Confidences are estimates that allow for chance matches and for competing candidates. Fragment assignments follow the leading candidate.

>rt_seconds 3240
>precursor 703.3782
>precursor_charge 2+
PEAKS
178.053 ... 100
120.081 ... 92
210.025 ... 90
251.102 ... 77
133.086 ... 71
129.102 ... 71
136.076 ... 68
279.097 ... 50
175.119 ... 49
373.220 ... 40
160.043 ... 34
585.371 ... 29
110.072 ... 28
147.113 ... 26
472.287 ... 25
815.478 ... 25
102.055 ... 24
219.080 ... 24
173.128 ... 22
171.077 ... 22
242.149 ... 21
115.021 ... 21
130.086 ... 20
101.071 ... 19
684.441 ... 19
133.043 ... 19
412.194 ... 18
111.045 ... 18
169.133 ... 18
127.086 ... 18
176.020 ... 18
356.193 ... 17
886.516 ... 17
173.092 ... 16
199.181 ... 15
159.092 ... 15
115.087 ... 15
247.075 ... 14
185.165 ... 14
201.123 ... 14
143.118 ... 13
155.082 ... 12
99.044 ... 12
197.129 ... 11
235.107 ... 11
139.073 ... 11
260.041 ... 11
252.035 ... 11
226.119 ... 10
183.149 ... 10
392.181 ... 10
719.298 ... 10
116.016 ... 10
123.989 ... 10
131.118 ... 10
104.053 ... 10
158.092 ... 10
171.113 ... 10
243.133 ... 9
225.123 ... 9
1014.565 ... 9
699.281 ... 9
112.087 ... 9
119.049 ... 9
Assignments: y1 = 175.12 | y3 = 373.22 | y4 = 472.29 | y5 = 585.37 | y6 = 684.44 | y7 = 815.48 | y8 = 886.52 | y9 = 1014.57 | b2 = 279.10 | b3 = 392.18 | y1-NH3 = 158.09 | y3-NH3 = 356.19 | a2 = 251.10 | imm. Q = 101.07 | imm. M = 104.05 | imm. R-NH3 = 112.09 | imm. Y = 136.08
Putative IDs:
1) DYIQAMVIVPTR | 0.99
Modifications: none
Error: -1.2 ppm
Cleavages seen: 9 of 11
Source protein: RNA helicase (ddx6.S, A0A310UBP8)
Location: 162-173
Protein's organism: Xenopus laevis
Neutral mass: 1404.742 Da
Order taken from the database: D1-Y2, P10-T11

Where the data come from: Derived from Xenopus laevis. The study isolates L-bodies, RNA-protein condensates involved in RNA localization in Xenopus oocytes, and characterizes their proteome. Cross-linked stage II oocyte lysate was separated by size-exclusion chromatography, and void-volume fraction pools were immunoprecipitated with antibodies against an hnRNP protein or Staufen, or with control IgG, for LC-MS/MS. The sample: material: oocyte lysate, cross-linked, size-exclusion void-volume fractions; time: stage II oocyte. Proteins were proteolysed with trypsin. The instrument in this experiment was Q Exactive.